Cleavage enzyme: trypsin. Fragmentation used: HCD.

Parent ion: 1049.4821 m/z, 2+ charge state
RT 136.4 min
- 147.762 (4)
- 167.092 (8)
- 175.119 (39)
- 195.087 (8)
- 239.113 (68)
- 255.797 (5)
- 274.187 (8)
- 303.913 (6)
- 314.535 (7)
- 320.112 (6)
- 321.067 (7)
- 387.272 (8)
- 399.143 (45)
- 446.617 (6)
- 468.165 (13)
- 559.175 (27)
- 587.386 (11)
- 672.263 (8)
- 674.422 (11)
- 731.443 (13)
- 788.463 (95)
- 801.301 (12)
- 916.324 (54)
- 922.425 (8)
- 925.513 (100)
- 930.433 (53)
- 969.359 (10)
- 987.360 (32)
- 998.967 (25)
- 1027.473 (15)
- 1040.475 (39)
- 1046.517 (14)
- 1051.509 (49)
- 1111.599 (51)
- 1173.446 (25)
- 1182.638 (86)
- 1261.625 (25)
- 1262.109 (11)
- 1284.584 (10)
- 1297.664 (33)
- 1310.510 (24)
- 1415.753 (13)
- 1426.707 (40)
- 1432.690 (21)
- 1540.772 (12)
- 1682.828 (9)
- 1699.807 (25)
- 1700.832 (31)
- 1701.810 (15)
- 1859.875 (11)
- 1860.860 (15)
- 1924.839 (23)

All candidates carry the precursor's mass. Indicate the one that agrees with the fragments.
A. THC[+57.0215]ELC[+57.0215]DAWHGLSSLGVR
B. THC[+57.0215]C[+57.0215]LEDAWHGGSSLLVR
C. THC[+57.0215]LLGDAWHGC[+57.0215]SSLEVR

Best fit: B
The b and y ions that match come to 19 for A, 25 for B and 8 for C.

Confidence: confident
Fragment matches: 167.092 -> int HG-CO; 175.119 -> y1; 195.087 -> int HG; 239.113 -> b2; 274.187 -> y2; 321.067 -> int C[+57.0215]C[+57.0215]; 387.272 -> y3; 399.143 -> b3; 559.175 -> b4; 587.386 -> y5; 672.263 -> b5; 674.422 -> y6; 731.443 -> y7; 788.463 -> y8; 801.301 -> b6; 916.324 -> b7; 925.513 -> y9; 930.433 -> y16²⁺; 969.359 -> b8-H2O; 987.360 -> b8; 998.967 -> y17²⁺; 1040.475 -> prec-H2O²⁺; 1111.599 -> y10; 1173.446 -> b9; 1182.638 -> y11; 1297.664 -> y12; 1310.510 -> b10; 1426.707 -> y13; 1699.807 -> y15; 1859.875 -> y16